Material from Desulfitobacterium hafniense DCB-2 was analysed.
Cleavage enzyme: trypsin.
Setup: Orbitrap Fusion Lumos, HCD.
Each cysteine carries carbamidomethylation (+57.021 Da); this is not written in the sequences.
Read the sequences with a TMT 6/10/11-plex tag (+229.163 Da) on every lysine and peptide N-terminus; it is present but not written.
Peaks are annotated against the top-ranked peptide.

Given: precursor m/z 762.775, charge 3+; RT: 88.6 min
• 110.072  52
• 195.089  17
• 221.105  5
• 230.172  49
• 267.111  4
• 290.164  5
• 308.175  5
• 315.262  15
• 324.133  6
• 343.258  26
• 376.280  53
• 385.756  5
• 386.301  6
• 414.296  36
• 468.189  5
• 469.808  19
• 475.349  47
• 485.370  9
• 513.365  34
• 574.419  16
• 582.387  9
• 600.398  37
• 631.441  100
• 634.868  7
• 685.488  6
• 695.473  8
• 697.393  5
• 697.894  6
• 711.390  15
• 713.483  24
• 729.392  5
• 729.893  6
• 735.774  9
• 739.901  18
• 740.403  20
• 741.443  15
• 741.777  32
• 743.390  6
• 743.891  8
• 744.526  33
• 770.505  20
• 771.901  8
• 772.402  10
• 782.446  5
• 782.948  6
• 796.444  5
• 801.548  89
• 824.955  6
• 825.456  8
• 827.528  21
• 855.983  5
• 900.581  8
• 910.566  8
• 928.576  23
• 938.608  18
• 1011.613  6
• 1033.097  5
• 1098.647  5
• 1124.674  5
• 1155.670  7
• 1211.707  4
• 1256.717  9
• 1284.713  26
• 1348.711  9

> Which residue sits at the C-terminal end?
K = lysine.

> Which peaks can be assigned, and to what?
110.07: Imm-H
195.09: HG internal
230.17: cleaved tag
267.11: EH internal
308.18: HGI internal
315.26: a1
324.13: GEH internal
343.26: b1
376.28: y1
386.30: a2
414.30: b2
469.81: y7++
475.35: y2
485.37: a3
513.37: b3
574.42: y3
582.39: b4-H2O
600.40: b4
631.44: y4
685.49: a5
695.47: b5-H2O
713.48: b5
741.44: precursor-CH4SO+++
741.78: precursor-CH4SO+++ isotope
743.39: b13++
743.89: b13++ isotope
744.53: y5
770.51: b6
771.90: b14++
772.40: b14++ isotope
801.55: y6
827.53: b7
900.58: a8
910.57: b8-H2O
928.58: b8
938.61: y7
1011.61: b9-CH4SO
1098.65: b10-CH4SO
1124.67: y9
1155.67: b11-CH4SO
1211.71: y10
1284.71: b12-CH4SO
1348.71: b12

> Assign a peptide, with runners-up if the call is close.
1. LAVSLGGTM(+15.99)SGEHGIGVVK [very strong, 99%]

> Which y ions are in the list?
y1, y2, y3, y4, y5, y6, y7, y9 and y10.